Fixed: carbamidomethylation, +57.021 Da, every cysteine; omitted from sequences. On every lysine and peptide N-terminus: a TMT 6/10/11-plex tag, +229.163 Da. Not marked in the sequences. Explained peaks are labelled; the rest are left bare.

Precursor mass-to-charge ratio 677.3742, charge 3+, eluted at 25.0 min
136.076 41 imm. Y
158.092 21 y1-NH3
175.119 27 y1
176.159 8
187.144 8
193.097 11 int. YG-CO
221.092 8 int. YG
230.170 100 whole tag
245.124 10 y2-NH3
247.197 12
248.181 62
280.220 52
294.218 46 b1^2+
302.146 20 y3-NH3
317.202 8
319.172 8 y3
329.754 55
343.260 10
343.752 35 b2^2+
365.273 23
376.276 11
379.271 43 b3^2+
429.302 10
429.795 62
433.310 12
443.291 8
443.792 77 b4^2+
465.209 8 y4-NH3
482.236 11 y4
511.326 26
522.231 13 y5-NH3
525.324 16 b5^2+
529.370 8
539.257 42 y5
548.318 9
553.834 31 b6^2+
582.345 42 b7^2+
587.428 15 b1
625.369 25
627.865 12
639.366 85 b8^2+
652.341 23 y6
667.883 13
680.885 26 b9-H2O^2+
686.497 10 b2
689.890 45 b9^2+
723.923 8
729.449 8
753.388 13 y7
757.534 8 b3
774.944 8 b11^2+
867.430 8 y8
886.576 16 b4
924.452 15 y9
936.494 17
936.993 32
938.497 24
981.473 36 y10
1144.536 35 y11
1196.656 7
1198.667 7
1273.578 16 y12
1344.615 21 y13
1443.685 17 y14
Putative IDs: {"KVAEYGGNTLGYGSR": 0.99}
Modified residues: only the fixed ones | Precursor error: +0.5 ppm | Backbone bonds with an ion: 13 of 14 | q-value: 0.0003 | Protein's organism: Rattus norvegicus | Observed mass: 2029.101 Da | Residues the ladder does not order: G13-S14

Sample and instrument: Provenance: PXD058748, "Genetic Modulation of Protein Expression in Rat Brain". In terms of species, the sample is from Rattus norvegicus. Experimental condition: material: whole brain. Cleaved with trypsin. Acquired on Orbitrap Fusion with HCD.